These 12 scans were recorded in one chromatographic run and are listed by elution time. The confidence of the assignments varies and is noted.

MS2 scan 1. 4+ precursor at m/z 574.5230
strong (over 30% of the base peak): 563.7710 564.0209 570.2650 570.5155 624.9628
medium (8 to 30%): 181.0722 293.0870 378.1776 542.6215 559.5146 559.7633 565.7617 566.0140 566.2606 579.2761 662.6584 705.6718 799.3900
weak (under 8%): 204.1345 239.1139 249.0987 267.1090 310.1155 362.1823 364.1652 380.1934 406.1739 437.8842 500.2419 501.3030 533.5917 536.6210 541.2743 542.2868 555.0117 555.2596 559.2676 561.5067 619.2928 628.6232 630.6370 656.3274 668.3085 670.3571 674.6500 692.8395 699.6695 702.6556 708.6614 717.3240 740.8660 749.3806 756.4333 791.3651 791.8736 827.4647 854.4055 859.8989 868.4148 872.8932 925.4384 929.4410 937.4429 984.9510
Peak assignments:
204.1345  y2 +GK
364.1652  y3 +C[+57.0215]
656.3274  y10 2+
437.8842  y10 3+
533.5917  y13 3+ +TGE
868.4148  y14 2+ +H
579.2761  y14 3+
624.9628  y15 3+ +H
662.6584  y16 3+ +I
705.6718  y17 3+ +E
181.0722  b1 +[+43.0058]-H
310.1155  b2 +E
791.3651  y13-NH3 2+
859.8989  y14-NH3 2+
570.2650  parent-NH3 4+
362.1823  int EIH-H2O
380.1934  int EIH
570.5155  parent-NH3 4+ isotope
791.8736  y13-NH3 2+ isotope
Hits:
* [+43.0058]-HEIHHTGERRYQC[+57.0215]LAC[+57.0215]GK: 0.90
Modifications: carbamylation on the N-terminus, carbamidomethylation on C13 and carbamidomethylation on C16; Theoretical neutral mass: 2294.0545 Da; Share of listed intensity explained: 41%; From protein: Transcriptional regulator Kaiso (ZBTB33, Q86T24); Residues whose order the peaks leave open: T6-E8, R9-A15, G17-K18

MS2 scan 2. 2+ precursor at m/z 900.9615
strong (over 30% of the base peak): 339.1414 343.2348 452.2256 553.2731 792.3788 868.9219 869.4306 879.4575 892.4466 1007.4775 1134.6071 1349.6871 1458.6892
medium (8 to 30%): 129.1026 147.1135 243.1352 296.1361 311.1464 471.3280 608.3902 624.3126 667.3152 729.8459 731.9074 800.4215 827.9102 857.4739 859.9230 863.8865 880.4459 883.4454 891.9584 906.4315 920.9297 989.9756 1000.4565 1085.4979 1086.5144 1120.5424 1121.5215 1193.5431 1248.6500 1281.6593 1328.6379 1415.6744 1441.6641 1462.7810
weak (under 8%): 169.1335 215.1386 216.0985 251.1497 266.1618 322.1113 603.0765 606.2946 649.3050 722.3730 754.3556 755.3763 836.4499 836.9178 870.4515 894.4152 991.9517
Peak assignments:
147.1135  y1 +K
343.2348  y3 +PV
471.3280  y4 +K
608.3902  y5 +H
1134.6071  y9
1248.6500  y10 +N
1349.6871  y11 +T
1462.7810  y12 +L
800.4215  y13 2+ +H
339.1414  b3 +[+43.0058]-SAH
452.2256  b4 +L
553.2731  b5 +T
667.3152  b6 +N
1193.5431  b10
1458.6892  b12 +HK
729.8459  b12 2+
827.9102  b14 2+ +PV
129.1026  y1-H2O
649.3050  b6-H2O
1441.6641  b12-NH3
311.1464  a3
891.9584  parent-H2O 2+
892.4466  parent-NH3 2+
215.1386  int LT
216.0985  int TN
251.1497  int HL
266.1618  int HK
792.3788  int PWNEHK
Hits:
* [+43.0058]-SAHLTNPWNEHKPVK: 0.99
Modifications: carbamylation on the N-terminus; Theoretical neutral mass: 1799.9067 Da; Share of listed intensity explained: 59%; From protein: YTH domain-containing protein 1 (YTHDC1, Q96MU7); Residues whose order the peaks leave open: S1-A2, P7-E10, P13-V14

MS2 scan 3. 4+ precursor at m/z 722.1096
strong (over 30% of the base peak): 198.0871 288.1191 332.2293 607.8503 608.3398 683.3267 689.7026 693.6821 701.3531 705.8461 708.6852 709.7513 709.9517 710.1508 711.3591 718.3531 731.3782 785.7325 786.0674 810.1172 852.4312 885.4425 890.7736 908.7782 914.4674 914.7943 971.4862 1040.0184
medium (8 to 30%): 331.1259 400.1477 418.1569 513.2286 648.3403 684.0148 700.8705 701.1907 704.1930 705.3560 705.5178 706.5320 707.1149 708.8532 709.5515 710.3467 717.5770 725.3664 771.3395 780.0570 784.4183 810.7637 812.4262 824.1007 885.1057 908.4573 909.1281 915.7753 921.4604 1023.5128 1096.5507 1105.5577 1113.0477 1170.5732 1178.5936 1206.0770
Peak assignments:
332.2293  y3 +GKK
812.4262  y7
971.4862  y16 2+
1040.0184  y17 2+ +H
693.6821  y17 3+
1096.5507  y18 2+ +L
731.3782  y18 3+
785.7325  y19 3+ +Y
852.4312  y21 3+ +SL
890.7736  y22 3+ +D
914.4674  y23 3+ +A
331.1259  b3 +[+43.0058]-TAD
418.1569  b4 +S
198.0871  b2-H2O
400.1477  b4-H2O
513.2286  b5-H2O
786.0674  y19 3+ isotope
914.7943  y23 3+ isotope
Hits:
* [+43.0058]-TADSLYLHTMERPHLHQHVEDGKK: 0.90
Modifications: carbamylation on the N-terminus; Theoretical neutral mass: 2884.4039 Da; Share of listed intensity explained: 39%; From protein: Leucine-rich repeat and calponin homology domain-containing protein 1 (LRCH1, Q9Y2L9); Residues whose order the peaks leave open: T9-Q17, H18-D21, G22-K24

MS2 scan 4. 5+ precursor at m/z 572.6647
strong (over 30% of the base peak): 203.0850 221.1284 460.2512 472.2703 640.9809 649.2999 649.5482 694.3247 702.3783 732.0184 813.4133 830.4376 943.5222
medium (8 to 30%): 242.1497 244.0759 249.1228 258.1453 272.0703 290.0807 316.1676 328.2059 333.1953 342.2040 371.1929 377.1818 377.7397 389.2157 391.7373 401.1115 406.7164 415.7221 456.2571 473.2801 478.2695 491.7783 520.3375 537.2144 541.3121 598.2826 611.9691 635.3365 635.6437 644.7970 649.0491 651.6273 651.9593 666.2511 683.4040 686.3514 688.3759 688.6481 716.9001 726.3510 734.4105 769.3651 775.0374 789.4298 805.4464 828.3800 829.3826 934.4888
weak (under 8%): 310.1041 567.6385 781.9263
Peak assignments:
686.3514  y5
611.9691  y14 3+
640.9809  y15 3+ +S
694.3247  y16 3+ +C[+57.0215]
732.0184  y17 3+ +L
775.0374  y18 3+ +E
828.3800  y19 3+ +C[+57.0215]
249.1228  b2 +TF
377.1818  b3 +Q
537.2144  b4 +C[+57.0215]
666.2511  b5 +E
221.1284  a2
Hits:
* TFQC[+57.0215]ELC[+57.0215]SYTC[+57.0215]PRRSNLDRHMK: 0.90
Modifications: carbamidomethylation on C4, carbamidomethylation on C7 and carbamidomethylation on C11; Theoretical neutral mass: 2858.2833 Da; Share of listed intensity explained: 26%; From protein: Transcriptional repressor CTCF (CTCF, P49711); Residues whose order the peaks leave open: T1-F2, Y9-L17, D18-K22

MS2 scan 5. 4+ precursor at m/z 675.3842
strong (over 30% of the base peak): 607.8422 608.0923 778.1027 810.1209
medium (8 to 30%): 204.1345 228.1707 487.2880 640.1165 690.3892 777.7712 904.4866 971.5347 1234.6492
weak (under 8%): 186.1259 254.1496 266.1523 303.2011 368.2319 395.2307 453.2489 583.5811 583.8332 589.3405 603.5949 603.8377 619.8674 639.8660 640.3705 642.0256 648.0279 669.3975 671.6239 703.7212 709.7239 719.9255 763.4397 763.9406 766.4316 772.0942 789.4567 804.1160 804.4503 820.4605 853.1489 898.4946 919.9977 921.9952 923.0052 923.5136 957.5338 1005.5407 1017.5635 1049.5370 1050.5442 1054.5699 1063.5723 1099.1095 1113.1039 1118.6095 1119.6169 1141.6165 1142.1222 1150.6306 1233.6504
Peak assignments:
204.1345  y2 +GK
303.2011  y3 +V
487.2880  y5 +PS
898.4946  y10
619.8674  y13 2+ +LAR
669.3975  y14 2+ +V
719.9255  y15 2+ +T
763.4397  y16 2+ +S
820.4605  y17 2+ +N
777.7712  y23 3+
583.5811  y23 4+
810.1209  y24 3+ +P
607.8422  y24 4+
639.8660  y25 4+ +K
368.2319  b3 +[+43.0058]-VKP
186.1259  y2-H2O
254.1496  b2-NH3
583.8332  y23 4+ isotope
608.0923  y24 4+ isotope
763.9406  y16 2+ isotope
778.1027  y23 3+ isotope
Hits:
* [+43.0058]-VKPPVRNPQNSTVLARGPASVPSVGK: 0.90
Modifications: carbamylation on the N-terminus; Theoretical neutral mass: 2697.5038 Da; Share of listed intensity explained: 63%; From protein: Treacle protein (TCOF1, Q13428); Residues whose order the peaks leave open: P4-Q9, L14-R16, G17-V21, P22-S23, G25-K26

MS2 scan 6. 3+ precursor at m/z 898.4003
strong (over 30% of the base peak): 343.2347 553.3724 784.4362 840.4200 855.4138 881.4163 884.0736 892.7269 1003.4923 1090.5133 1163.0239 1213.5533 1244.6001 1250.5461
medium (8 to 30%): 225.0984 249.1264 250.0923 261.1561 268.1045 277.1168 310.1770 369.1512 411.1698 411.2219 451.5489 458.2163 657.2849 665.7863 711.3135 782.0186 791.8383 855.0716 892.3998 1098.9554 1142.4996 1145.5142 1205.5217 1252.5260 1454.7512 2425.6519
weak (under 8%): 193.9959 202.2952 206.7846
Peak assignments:
310.1770  y2 +YK
411.2219  y3 +T
840.4200  y7
1003.4923  y8 +Y
1090.5133  y9 +S
1250.5461  y10 +C[+57.0215]
1163.0239  y19 2+
1213.5533  y20 2+ +T
268.1045  b2 +[+43.0058]-SH
369.1512  b3 +T
711.3135  b6 +GER
665.7863  b11 2+
250.0923  b2-H2O
892.3998  parent-H2O 3+
892.7269  parent-NH3 3+
Hits:
* [+43.0058]-SHTGERPFQC[+57.0215]SLC[+57.0215]SYASRDTYK: 0.90
Modifications: carbamylation on the N-terminus, carbamidomethylation on C10 and carbamidomethylation on C13; Theoretical neutral mass: 2692.1758 Da; Share of listed intensity explained: 47%; From protein: Transcriptional repressor CTCF (CTCF, P49711); Residues whose order the peaks leave open: S1-H2, G4-R6, P7-S11, A16-D19, Y21-K22

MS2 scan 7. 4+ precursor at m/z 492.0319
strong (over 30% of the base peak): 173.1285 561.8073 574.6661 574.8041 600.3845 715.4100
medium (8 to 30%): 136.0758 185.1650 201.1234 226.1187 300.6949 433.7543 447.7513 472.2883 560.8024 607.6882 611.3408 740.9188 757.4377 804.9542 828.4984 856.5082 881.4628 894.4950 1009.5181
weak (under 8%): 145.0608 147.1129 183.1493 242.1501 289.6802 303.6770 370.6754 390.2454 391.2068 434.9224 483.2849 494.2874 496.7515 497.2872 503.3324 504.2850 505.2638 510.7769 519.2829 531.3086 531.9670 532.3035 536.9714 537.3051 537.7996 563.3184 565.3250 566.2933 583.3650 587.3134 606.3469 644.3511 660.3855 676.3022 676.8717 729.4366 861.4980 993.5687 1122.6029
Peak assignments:
147.1129  y1 +K
390.2454  y3 +SR
503.3324  y4 +I
600.3845  y5 +P
300.6949  y5 2+
715.4100  y6 +D
828.4984  y7 +I
483.2849  y8 2+ +H
740.9188  y12 2+
494.2874  y12 3+
804.9542  y13 2+ +Q
536.9714  y13 3+
861.4980  y14 2+ +L
574.6661  y14 3+
607.6882  y15 3+ +V
145.0608  b1 +[+43.0058]-T
583.3650  y5-NH3
226.1187  b2-H2O
560.8024  b9-NH3 2+
173.1285  int IS-CO
201.1234  int IS
242.1501  int LQ
504.2850  int VLQY
136.0758  imm. Y
537.3051  y13 3+ isotope
Hits:
* [+43.0058]-TVLQYRPVHIDPISRK: 0.99
Modifications: carbamylation on the N-terminus; Theoretical neutral mass: 1964.0956 Da; Share of listed intensity explained: 53%; From protein: RNA-binding protein 12B (RBM12B, Q8IXT5); Residues whose order the peaks leave open: Y5-V8, S14-R15

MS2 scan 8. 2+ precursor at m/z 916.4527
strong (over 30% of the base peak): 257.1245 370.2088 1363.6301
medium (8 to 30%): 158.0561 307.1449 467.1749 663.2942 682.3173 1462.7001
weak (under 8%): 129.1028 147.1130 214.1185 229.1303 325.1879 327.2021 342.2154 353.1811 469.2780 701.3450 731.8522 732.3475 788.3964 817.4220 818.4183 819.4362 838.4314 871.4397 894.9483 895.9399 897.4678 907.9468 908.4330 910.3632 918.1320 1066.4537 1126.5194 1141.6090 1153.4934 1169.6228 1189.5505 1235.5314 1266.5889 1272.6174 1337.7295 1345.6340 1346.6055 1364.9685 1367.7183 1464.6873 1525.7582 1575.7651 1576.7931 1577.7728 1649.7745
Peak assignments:
147.1130  y1 +K
307.1449  y2 +C[+57.0215]
467.1749  y3 +C[+57.0215]
663.2942  y5 +PV
910.3632  y7 +SC[+57.0215]
1066.4537  y8 +R
1153.4934  y9 +S
1266.5889  y10 +L
1363.6301  y11 +P
682.3173  y11 2+
1462.7001  y12 +V
731.8522  y12 2+
788.3964  y13 2+ +L
158.0561  b1 +[+43.0058]-N
257.1245  b2 +V
370.2088  b3 +L
469.2780  b4 +V
1169.6228  b10
1525.7582  b13 +PVC[+57.0215]
129.1028  y1-H2O
1346.6055  y11-NH3
353.1811  b3-NH3
229.1303  a2
342.2154  a3
1141.6090  a10
907.9468  parent-NH3 2+
701.3450  int PLSRSC[+57.0215]
732.3475  y12 2+ isotope
Hits:
* [+43.0058]-NVLVPLSRSC[+57.0215]PVC[+57.0215]C[+57.0215]K: 0.99
Modifications: carbamylation on the N-terminus, carbamidomethylation on C10, carbamidomethylation on C13 and carbamidomethylation on C14; Theoretical neutral mass: 1830.8903 Da; Share of listed intensity explained: 83%; From protein: Zinc finger protein 800 (ZNF800, Q2TB10); Residues whose order the peaks leave open: S9-C10, P11-V12

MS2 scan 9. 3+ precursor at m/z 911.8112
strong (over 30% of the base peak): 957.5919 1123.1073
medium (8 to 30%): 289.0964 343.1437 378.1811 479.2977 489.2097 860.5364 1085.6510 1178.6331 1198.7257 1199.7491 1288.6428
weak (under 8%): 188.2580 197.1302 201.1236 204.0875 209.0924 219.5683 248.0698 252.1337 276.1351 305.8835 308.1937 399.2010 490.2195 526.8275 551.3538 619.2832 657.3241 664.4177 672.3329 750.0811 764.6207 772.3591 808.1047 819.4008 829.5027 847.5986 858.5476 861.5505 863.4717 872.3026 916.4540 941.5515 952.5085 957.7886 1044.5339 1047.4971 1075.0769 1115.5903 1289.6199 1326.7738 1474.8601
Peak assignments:
664.4177  y5
860.5364  y7 +PV
957.5919  y8 +P
479.2977  y8 2+
1085.6510  y9 +Q
1198.7257  y10 +L
1326.7738  y11 +Q
952.5085  y16 2+
1123.1073  y19 2+ +PML
201.1236  b2 +LS
489.2097  b4 +C[+57.0215]Q
1178.6331  y20-NH3 2+
343.1437  b3-H2O
197.1302  int PV
248.0698  int SC[+57.0215]
276.1351  int FQ
289.0964  int C[+57.0215]Q
657.3241  int PMLSLD
Hits:
* LSC[+57.0215]QPMLSLDDFQLQPPVTFRLK: 0.90
Modifications: carbamidomethylation on C3; Theoretical neutral mass: 2732.4030 Da; Share of listed intensity explained: 67%; From protein: Nucleoplasmin-3 (NPM3, O75607); Residues whose order the peaks leave open: L1-S2, C3-Q4, P5-L7, S8-F12, P17-V18, T19-K23

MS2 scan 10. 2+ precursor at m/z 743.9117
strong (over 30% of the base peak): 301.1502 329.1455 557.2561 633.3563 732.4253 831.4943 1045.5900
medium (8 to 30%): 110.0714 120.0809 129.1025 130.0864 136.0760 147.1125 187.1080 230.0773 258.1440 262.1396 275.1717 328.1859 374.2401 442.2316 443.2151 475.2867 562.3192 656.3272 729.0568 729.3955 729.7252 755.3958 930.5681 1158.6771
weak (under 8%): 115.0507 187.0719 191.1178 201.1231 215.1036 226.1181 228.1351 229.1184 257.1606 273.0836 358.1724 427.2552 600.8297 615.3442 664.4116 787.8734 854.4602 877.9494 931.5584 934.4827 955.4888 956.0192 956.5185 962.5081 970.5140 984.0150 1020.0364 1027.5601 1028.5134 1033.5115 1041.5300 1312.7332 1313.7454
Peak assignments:
147.1125  y1 +K
275.1717  y2 +Q
374.2401  y3 +V
475.2867  y4 +T
562.3192  y5 +S
633.3563  y6 +A
732.4253  y7 +V
831.4943  y8 +V
930.5681  y9 +V
1045.5900  y10 +D
1158.6771  y11 +L
115.0507  b1 +[+43.0058]-A
230.0773  b2 +D
329.1455  b3 +V
442.2316  b4 +L
557.2561  b5 +D
656.3272  b6 +V
755.3958  b7 +V
854.4602  b8 +V
129.1025  y1-H2O
130.0864  y1-NH3
257.1606  y2-H2O
258.1440  y2-NH3
615.3442  y6-H2O
301.1502  a3
187.1080  int DV-CO
201.1231  int TV
215.1036  int DV
228.1351  int VQ
229.1184  int LD
328.1859  int DVL
427.2552  int VLDV
443.2151  int DVLD
Hits:
* [+43.0058]-ADVLDVVVASTVQK: 0.99
Modifications: carbamylation on the N-terminus; Theoretical neutral mass: 1485.8039 Da; Share of listed intensity explained: 77%; From protein: Lysine-specific demethylase 5B (KDM5B, Q9UGL1); Residues whose order the peaks leave open: none

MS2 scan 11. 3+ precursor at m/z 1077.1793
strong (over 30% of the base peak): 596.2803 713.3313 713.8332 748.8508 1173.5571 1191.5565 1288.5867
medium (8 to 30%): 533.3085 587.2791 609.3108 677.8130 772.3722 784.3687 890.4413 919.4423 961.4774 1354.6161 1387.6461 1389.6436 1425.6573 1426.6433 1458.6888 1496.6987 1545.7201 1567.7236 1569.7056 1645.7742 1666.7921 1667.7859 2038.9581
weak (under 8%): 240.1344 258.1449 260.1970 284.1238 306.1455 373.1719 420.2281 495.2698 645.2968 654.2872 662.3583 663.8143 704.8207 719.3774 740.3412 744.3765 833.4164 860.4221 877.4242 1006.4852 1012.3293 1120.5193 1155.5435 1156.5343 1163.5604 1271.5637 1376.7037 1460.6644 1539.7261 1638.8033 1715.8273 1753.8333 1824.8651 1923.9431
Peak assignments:
260.1970  y2 +IK
420.2281  y3 +C[+57.0215]
533.3085  y4 +L
662.3583  y5 +E
719.3774  y6 +G
833.4164  y7 +N
890.4413  y8 +G
961.4774  y9 +A
1173.5571  y11 +PD
587.2791  y11 2+
1288.5867  y12 +D
1387.6461  y13 +V
1458.6888  y14 +A
1545.7201  y15 +S
1715.8273  y17 +AV
1155.5435  y11-H2O
1156.5343  y11-NH3
1271.5637  y12-NH3
495.2698  b4-H2O
609.3108  b5-H2O
772.3722  b6-H2O
919.4423  b7-H2O
1120.5193  b9-H2O
1191.5565  b10-H2O
596.2803  b10-H2O 2+
1354.6161  b11-H2O
677.8130  b11-H2O 2+
1425.6573  b12-H2O
1426.6433  b12-NH3
713.3313  b12-H2O 2+
1496.6987  b13-H2O
748.8508  b13-H2O 2+
1567.7236  b14-H2O
784.3687  b14-H2O 2+
1666.7921  b15-H2O
1667.7859  b15-NH3
1753.8333  b16-H2O
877.4242  b16-H2O 2+
1824.8651  b17-H2O
1923.9431  b18-H2O
2038.9581  b19-H2O
240.1344  int AVS-H2O
258.1449  int AVS
284.1238  int PDA
306.1455  int AYA
373.1719  int SAVD
713.8332  b12-H2O 2+ isotope
Hits:
* Q[+0.9840]RNLNYFSNAYAAAVSAVDPDAGNGELC[+57.0215]IK: 0.75
* QRNLNYFSN[+0.9840]AYAAAVSAVDPDAGNGELC[+57.0215]IK: 0.15
The fragments leave the site open.
From protein: Transcription initiation factor TFIID subunit 2 (TAF2, Q6P1X5)

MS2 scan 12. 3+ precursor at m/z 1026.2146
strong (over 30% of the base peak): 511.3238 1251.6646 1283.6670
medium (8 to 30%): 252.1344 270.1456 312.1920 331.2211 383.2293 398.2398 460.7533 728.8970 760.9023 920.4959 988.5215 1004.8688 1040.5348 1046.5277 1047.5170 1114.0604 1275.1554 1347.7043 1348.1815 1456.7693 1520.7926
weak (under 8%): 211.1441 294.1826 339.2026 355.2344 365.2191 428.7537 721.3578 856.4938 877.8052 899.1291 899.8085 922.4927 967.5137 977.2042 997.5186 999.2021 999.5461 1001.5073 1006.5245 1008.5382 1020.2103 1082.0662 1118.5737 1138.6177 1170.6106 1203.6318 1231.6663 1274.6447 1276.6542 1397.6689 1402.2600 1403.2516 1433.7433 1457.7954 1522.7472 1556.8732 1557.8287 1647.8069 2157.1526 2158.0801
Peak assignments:
331.2211  y2 +RR
920.4959  y7
460.7533  y7 2+
1520.7926  y12
760.9023  y12 2+
1040.5348  y17 2+
1114.0604  y18 2+ +F
1170.6106  y19 2+ +L
1283.6670  y21 2+ +PE
1347.7043  y22 2+ +K
1433.7433  y24 2+ +TA
988.5215  y25 3+ +P
211.1441  b2 +IP
312.1920  b3 +T
383.2293  b4 +A
511.3238  b5 +K
1231.6663  b11
2157.1526  b19
428.7537  y7-CH4SO 2+
728.8970  y12-CH4SO 2+
1008.5382  y17-CH4SO 2+
1082.0662  y18-CH4SO 2+
1251.6646  y21-CH4SO 2+
1274.6447  y21-H2O 2+
1275.1554  y21-NH3 2+
294.1826  b3-H2O
365.2191  b4-H2O
355.2344  a4
1020.2103  parent-H2O 3+
252.1344  int PTA-H2O
270.1456  int PTA
398.2398  int PTAK
721.3578  int PELFAY
Hits:
* IPTAKPELFAYPLDWSIVDSILM[+15.9949]ERR: 0.90
Modifications: oxidation on M23; Theoretical neutral mass: 3075.6103 Da; Share of listed intensity explained: 75%; From protein: RNA-binding protein 25 (RBM25, P49756); Residues whose order the peaks leave open: P6-E7, A10-Y11, P12-D14, W15-D19, S20-E24

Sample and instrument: Species of origin: Homo sapiens. Conditions of this sample: strain: U2OS; treatment: untreated; time: 0 h; extract: His10-SUMO-2 conjugate purification (denaturing). Protease: trypsin. Fragmentation | HCD.